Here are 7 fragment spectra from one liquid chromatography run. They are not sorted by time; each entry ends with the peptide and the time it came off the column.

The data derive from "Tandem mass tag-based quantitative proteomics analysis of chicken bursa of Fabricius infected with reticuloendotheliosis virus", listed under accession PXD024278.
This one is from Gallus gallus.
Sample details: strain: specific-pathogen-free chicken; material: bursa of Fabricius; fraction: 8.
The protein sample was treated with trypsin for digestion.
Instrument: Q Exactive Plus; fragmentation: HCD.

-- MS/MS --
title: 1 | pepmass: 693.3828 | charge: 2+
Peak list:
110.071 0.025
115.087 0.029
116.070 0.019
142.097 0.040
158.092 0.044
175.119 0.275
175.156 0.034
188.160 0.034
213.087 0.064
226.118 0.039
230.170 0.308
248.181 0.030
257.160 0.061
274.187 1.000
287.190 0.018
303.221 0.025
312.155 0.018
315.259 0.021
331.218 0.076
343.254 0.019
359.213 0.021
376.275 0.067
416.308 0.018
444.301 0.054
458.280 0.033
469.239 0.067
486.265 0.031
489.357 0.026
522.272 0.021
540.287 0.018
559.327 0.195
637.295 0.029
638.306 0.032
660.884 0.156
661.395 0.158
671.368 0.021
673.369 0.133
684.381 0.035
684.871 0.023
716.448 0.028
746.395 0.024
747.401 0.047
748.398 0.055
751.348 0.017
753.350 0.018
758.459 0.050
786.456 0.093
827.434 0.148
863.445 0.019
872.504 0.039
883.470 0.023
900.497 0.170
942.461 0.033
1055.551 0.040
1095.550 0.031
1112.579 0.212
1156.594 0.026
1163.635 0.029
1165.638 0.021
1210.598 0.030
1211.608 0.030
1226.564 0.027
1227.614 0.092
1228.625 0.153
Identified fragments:
- 175.119: y1 +R
- 274.187: y2 +V
- 486.265: y4 +PD
- 827.434: y7 +NLN
- 942.461: y8 +D
- 1055.551: y9 +L
- 331.218: b1 +(+229.16)-T
- 444.301: b2 +L
- 559.327: b3 +D
- 673.369: b4 +N
- 786.456: b5 +L
- 900.497: b6 +N
- 1112.579: b8 +PD
- 158.092: y1-NH3
- 257.160: y2-NH3
- 469.239: y4-NH3
- 883.470: b6-NH3
- 1095.550: b8-NH3
- 303.221: a1
- 416.308: a2
- 758.459: a5
- 872.504: a6
- 684.381: precursor-H2O++
- 684.871: precursor-NH3++
- 213.087: int. PD
- 312.155: int. PDV
- 230.170: whole tag
Candidate peptides:
1. (+229.16)-TLDNLNPDVR (99%)
tR = 19.1 min

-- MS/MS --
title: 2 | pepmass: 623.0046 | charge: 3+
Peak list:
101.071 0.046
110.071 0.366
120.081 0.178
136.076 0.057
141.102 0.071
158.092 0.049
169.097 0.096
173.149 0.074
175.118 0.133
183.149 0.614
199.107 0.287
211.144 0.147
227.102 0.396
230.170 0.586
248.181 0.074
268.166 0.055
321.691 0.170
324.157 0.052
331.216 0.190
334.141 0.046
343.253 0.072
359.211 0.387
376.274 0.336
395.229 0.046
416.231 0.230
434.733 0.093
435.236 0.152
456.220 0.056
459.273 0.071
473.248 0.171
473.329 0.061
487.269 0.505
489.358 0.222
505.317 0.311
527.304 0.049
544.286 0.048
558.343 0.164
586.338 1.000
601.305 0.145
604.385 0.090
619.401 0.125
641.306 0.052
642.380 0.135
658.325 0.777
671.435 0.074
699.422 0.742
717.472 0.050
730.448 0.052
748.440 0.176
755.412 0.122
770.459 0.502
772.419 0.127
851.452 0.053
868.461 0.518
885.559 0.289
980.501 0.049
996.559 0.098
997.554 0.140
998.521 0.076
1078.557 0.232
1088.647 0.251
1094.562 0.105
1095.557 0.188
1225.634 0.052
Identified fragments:
- 376.274: y1 +K(+229.16)
- 505.317: y2 +E
- 642.380: y3 +H
- 321.691: y3++
- 395.229: y4++ +F
- 343.253: b1 +(+229.16)-L
- 619.401: b3 +YL
- 748.440: b4 +E
- 1078.557: b7 +QSD
- 1225.634: b8 +F
- 772.419: y4-NH3
- 101.071: imm. Q
- 110.071: imm. H
- 120.081: imm. F
- 136.076: imm. Y
- 230.170: whole tag
Candidate peptides:
1. (+229.16)-LYLEQSDFHEK(+229.16) (99%)
tR = 21.9 min

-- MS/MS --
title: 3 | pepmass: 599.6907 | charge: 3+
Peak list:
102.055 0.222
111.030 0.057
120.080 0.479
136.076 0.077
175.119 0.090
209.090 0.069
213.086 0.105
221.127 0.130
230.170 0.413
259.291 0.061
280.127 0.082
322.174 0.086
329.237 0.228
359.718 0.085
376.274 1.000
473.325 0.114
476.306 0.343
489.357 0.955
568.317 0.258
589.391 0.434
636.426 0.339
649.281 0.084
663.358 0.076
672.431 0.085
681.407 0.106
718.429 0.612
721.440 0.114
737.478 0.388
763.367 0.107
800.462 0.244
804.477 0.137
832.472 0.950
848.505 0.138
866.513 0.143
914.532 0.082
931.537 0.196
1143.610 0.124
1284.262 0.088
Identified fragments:
- 376.274: y1 +K(+229.16)
- 489.357: y2 +I
- 636.426: y3 +F
- 737.478: y4 +T
- 866.513: y5 +E
- 329.237: b1 +(+229.16)-V
- 476.306: b2 +F
- 589.391: b3 +L
- 718.429: b4 +E
- 832.472: b5 +N
- 931.537: b6 +V
- 848.505: y5-H2O
- 1143.610: b8-H2O
- 804.477: a5
- 102.055: imm. E
- 120.080: imm. F
- 230.170: whole tag
Candidate peptides:
1. (+229.16)-VFLENVETFIK(+229.16) (99%)
tR = 34.9 min

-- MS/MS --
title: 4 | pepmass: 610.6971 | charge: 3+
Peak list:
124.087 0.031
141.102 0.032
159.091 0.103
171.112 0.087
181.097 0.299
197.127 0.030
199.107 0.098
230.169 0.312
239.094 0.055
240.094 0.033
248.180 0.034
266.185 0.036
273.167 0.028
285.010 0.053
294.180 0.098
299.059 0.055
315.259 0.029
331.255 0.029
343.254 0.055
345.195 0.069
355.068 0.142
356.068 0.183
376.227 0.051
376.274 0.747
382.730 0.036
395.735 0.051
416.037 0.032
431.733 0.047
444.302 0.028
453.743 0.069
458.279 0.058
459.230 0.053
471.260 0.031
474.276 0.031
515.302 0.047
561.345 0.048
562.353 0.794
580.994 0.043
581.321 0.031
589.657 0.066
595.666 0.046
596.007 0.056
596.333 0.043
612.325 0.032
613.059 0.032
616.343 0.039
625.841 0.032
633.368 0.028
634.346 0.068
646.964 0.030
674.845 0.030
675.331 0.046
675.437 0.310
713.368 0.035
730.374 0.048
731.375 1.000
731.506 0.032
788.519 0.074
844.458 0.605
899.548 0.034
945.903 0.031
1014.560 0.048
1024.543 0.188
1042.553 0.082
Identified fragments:
- 376.274: y1 +K(+229.16)
- 562.353: y2 +W
- 675.437: y3 +L
- 788.519: y4 +L
- 345.195: b1 +(+229.16)-D
- 458.279: b2 +I
- 515.302: b3 +G
- 616.343: b4 +T
- 731.375: b5 +D
- 844.458: b6 +L
- 1042.553: b8 +PT
- 273.167: y2-NH3++
- 713.368: b5-H2O
- 1024.543: b8-H2O
- 1014.560: a8
- 171.112: int. IG
- 181.097: int. PT-H2O
- 199.107: int. PT
- 159.091: imm. W
- 230.169: whole tag
Candidate peptides:
1. (+229.16)-DIGTDLPTLLWK(+229.16) (99%)
tR = 35.0 min

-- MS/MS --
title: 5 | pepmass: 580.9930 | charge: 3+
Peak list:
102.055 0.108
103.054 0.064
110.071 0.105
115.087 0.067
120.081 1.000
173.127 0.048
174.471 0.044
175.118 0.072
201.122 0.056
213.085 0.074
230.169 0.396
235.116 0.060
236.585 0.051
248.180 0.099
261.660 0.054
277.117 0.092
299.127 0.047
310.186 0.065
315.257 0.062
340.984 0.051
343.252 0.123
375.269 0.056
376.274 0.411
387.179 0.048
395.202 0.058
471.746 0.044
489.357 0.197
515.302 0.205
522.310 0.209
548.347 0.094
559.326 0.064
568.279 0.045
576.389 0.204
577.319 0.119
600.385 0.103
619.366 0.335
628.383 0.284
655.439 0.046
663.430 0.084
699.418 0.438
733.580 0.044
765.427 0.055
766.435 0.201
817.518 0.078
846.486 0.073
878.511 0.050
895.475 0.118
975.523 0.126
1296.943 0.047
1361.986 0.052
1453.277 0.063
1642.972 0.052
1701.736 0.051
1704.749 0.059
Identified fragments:
- 175.118: y1 +R
- 522.310: y4 +PHI
- 261.660: y4++
- 619.366: y5 +P
- 310.186: y5++
- 766.435: y6 +F
- 895.475: y7 +E
- 515.302: b3 +(+229.16)-DLG
- 628.383: b4 +L
- 699.418: b5 +A
- 846.486: b6 +F
- 975.523: b7 +E
- 600.385: a4
- 235.116: int. PH
- 277.117: int. FE
- 102.055: imm. E
- 110.071: imm. H
- 120.081: imm. F
- 230.169: whole tag
Candidate peptides:
1. (+229.16)-DLGLAFEFPPHIR (98%)
tR = 30.5 min

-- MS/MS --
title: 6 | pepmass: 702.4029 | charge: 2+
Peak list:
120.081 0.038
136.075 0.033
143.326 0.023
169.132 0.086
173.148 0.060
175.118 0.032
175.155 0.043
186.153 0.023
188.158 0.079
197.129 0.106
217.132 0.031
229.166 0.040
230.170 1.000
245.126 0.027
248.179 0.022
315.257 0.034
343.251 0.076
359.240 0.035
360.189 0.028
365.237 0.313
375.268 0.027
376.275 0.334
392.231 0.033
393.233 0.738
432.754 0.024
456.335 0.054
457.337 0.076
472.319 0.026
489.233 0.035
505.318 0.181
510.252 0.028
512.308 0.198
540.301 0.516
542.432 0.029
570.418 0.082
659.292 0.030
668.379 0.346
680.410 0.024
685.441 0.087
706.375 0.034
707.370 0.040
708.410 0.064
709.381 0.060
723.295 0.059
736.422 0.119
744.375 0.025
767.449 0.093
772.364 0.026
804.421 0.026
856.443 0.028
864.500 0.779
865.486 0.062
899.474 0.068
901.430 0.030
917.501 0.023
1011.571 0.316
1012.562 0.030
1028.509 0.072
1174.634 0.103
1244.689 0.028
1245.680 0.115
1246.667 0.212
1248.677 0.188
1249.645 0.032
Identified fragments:
- 376.275: y1 +K(+229.16)
- 505.318: y2 +E
- 668.379: y3 +Y
- 767.449: y4 +V
- 864.500: y5 +P
- 432.754: y5++
- 1011.571: y6 +F
- 393.233: b1 +(+229.16)-Y
- 540.301: b2 +F
- 736.422: b4 +PV
- 365.237: a1
- 512.308: a2
- 169.132: int. PV-CO
- 197.129: int. PV
- 217.132: int. FP-CO
- 245.126: int. FP
- 360.189: int. PVY
- 489.233: int. PVYE
- 120.081: imm. F
- 136.075: imm. Y
- 230.170: whole tag
Candidate peptides:
1. (+229.16)-YFPVYEK(+229.16) (99%)
tR = 25.7 min

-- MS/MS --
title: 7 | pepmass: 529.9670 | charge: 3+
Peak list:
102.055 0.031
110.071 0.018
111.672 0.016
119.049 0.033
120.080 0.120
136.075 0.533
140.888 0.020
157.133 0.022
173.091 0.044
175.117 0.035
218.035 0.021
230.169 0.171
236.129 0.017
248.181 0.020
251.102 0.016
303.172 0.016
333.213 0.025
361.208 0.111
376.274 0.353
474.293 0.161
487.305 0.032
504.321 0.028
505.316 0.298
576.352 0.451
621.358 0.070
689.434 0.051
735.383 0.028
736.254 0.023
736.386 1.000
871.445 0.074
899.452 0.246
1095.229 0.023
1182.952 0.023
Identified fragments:
- 376.274: y1 +K(+229.16)
- 505.316: y2 +E
- 576.352: y3 +A
- 689.434: y4 +L
- 361.208: b1 +(+229.16)-M
- 474.293: b2 +L
- 621.358: b3 +F
- 736.386: b4 +D
- 899.452: b5 +Y
- 487.305: y2-H2O
- 333.213: a1
- 102.055: imm. E
- 120.080: imm. F
- 136.075: imm. Y
- 230.169: whole tag
Candidate peptides:
1. (+229.16)-MLFDYLAEK(+229.16) (99%)
tR = 33.4 min